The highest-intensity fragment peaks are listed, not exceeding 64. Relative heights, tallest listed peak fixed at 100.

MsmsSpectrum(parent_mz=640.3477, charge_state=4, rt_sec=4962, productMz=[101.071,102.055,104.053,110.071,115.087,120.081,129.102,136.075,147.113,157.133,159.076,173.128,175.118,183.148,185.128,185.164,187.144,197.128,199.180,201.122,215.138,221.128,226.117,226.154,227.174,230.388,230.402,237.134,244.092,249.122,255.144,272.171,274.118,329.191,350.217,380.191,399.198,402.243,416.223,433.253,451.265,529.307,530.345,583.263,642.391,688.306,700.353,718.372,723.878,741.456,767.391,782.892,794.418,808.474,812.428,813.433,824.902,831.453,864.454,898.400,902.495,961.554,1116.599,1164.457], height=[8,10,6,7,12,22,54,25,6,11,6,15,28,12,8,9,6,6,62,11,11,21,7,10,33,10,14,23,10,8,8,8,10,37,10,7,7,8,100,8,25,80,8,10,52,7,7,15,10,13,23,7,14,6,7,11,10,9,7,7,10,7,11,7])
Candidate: ILTFDQLALDSPKGC[Carbamidomethyl]GTVLLSGPR, 99%
Modifications: carbamidomethylation on C15
Chemical formula: C113H188N30O35S
Mass error: +1.7 ppm
Intensity explained: 60%
Bonds covered: 11 of 23
Source protein: Large ribosomal subunit protein eL18 (RPL18, Q07020)
Position in protein: 120-143
Precursor neutral mass: 2557.362 Da
Stretches of unproven order: T3-Q6, L9-T17
Fragment matches: 175.118 -> y1 | 272.171 -> y2 | 329.191 -> y3 | 416.223 -> y4 | 529.307 -> y5 | 642.391 -> y6 | 741.456 -> y7 | 864.454 -> y17^2 | 227.174 -> b2 | 718.372 -> b6 | 831.453 -> b7 | 902.495 -> b8 | 255.144 -> y2-NH3 | 399.198 -> y4-NH3 | 199.180 -> a2 | 157.133 -> int(LA-CO) | 159.076 -> int(GT) | 173.128 -> int(TV-CO) | 185.128 -> int(LA) | 187.144 -> int(LT-CO) | 197.128 -> int(LT-H2O) | 201.122 -> int(TV) | 215.138 -> int(LT) | 221.128 -> int(TF-CO) | 226.154 -> int(PK) | 244.092 -> int(DQ) | 249.122 -> int(TF) | 101.071 -> immonium Q | 120.081 -> immonium F

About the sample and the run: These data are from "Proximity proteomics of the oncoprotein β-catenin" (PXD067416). The sample analysed here came from Homo sapiens. Conditions of this sample: strain: HEK293T; material: cells, streptavidin pull-down of biotinylated proteins; treatment: biotin; dose: 500 µM biotin; time: 3 h biotin labelling; medium: DMEM with 10% fetal bovine serum. Proteins were subjected to digestion with trypsin. The mass spectrometer used was LTQ Orbitrap Velos, with HCD as the fragmentation method.